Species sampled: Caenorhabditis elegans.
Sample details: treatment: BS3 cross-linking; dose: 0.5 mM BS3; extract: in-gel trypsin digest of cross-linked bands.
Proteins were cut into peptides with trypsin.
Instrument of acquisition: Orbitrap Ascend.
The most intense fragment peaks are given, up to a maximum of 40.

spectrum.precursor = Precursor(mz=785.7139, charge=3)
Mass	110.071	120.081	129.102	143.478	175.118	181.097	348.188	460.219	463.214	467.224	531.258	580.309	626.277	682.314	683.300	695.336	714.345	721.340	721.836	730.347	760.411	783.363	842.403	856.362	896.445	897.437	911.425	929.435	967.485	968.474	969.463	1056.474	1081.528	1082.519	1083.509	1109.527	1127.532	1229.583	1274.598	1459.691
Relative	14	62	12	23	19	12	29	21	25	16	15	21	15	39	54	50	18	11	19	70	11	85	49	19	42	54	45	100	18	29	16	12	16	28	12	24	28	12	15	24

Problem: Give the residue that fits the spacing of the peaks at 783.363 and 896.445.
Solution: Taking the difference yields 113.082, in agreement with leucine or isoleucine (L/I), residue mass 113.084.

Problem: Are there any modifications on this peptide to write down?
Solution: No modification to report.

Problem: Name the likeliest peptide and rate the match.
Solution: HTDILDFSPTFNAITGYNGSGK - near certain

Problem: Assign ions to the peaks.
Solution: {"imm H": 110.071, "imm F": 120.081, "y1-H2O": 129.102, "y4": 348.188, "internal-PTFN": 460.219, "b4": 467.224, "internal-PTFNA": 531.258, "b5": 580.309, "y7": 682.314, "b6": 695.336, "b13-H2O 2+": 721.340, "b13-NH3 2+": 721.836, "b13 2+": 730.347, "y8": 783.363, "b7": 842.403, "y9": 896.445, "b8-H2O": 911.425, "b8": 929.435, "y10": 967.485, "y11": 1081.528, "y21 2+": 1109.527, "b10": 1127.532, "b11": 1274.598, "b13": 1459.691}

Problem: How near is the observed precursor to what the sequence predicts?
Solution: Compared with the calculated m/z (785.7132), the error amounts to +0.8 ppm.